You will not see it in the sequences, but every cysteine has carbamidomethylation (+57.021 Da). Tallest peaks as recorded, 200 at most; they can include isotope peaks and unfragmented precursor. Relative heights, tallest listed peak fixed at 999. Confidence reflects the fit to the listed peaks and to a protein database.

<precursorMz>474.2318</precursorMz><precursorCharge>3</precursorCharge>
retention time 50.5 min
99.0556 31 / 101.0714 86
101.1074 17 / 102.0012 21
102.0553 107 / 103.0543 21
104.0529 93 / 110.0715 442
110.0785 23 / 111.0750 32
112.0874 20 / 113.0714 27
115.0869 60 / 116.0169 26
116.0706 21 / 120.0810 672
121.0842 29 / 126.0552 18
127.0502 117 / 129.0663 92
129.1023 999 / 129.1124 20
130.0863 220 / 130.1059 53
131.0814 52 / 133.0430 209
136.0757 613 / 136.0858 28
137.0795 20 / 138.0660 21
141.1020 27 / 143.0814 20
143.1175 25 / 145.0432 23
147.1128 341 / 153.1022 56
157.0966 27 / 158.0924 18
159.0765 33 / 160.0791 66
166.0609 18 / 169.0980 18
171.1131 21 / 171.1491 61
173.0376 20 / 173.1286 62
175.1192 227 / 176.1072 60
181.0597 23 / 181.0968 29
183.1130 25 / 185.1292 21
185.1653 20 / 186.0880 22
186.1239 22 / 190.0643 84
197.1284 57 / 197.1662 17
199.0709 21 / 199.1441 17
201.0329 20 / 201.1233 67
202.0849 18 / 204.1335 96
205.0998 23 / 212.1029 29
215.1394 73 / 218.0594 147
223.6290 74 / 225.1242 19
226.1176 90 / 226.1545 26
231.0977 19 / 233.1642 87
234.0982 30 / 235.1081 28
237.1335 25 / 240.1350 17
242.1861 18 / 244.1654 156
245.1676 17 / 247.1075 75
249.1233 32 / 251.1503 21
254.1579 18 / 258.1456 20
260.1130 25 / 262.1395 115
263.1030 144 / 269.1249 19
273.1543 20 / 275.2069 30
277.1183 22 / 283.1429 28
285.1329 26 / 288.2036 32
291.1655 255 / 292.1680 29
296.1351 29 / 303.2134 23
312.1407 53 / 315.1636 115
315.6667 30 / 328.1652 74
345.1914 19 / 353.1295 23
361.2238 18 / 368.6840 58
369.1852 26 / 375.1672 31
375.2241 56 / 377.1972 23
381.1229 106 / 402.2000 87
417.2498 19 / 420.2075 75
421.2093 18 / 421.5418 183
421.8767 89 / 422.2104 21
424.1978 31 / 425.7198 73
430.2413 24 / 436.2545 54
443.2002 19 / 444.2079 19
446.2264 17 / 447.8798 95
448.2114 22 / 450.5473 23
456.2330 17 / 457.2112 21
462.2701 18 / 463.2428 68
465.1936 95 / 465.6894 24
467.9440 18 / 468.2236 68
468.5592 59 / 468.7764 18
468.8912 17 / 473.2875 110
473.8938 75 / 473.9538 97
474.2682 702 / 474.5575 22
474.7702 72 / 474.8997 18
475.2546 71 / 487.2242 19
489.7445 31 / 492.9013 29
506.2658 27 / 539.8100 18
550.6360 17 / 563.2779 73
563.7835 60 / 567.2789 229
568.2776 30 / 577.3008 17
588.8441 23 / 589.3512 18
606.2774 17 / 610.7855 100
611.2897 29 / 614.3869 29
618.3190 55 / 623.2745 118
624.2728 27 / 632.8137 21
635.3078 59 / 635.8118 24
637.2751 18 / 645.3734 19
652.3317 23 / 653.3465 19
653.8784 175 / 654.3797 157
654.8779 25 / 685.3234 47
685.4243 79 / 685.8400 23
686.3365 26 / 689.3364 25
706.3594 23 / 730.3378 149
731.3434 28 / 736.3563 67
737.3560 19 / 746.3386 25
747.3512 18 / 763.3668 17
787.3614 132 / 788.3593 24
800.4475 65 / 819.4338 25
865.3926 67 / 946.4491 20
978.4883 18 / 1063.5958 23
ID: GTHFIELCCKR - 0.99
Mods: only the fixed ones
Monoisotopic mass: 1419.6751 Da
Share of listed intensity explained: 24%
From protein: methylcrotonoyl-CoA carboxylase (NEMVEDRAFT_v1g204823, A7S0B5)
Position in protein: 336-346
Observed mass: 1419.674 Da
Fragment ions:
101.1074 K immonium
102.0553 E immonium
110.0715 H immonium
111.0750 H immonium isotope
112.0874 R-NH3 immonium
120.0810 F immonium
121.0842 F immonium isotope
129.1124 R immonium
131.0814 a2
133.0430 C(cam) immonium
158.0924 y1-NH3
159.0765 b2
175.1192 y1
296.1351 b3
303.2134 y2
312.1407 y4^2
368.6840 y5^2
369.1852 y5^2 isotope
421.5418 y9^3
421.8767 y9^3 isotope
422.2104 y9^3 2nd isotope
424.1978 y6-H2O^2
443.2002 b4
463.2428 y3
468.2236 precursor-H2O^3
468.5592 precursor-H2O^3 isotope
468.8912 precursor-H2O^3 2nd isotope
489.7445 y7^2
563.2779 y8^2
563.7835 y8^2 isotope
623.2745 y4
624.2728 y4 isotope
685.3234 b6
736.3563 y5
737.3560 y5 isotope
865.3926 y6
978.4883 y7

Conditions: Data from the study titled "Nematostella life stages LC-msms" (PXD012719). Material from Nematostella vectensis was analysed. Enzyme used for proteolysis: trypsin. Spectra were recorded on Q Exactive using HCD fragmentation.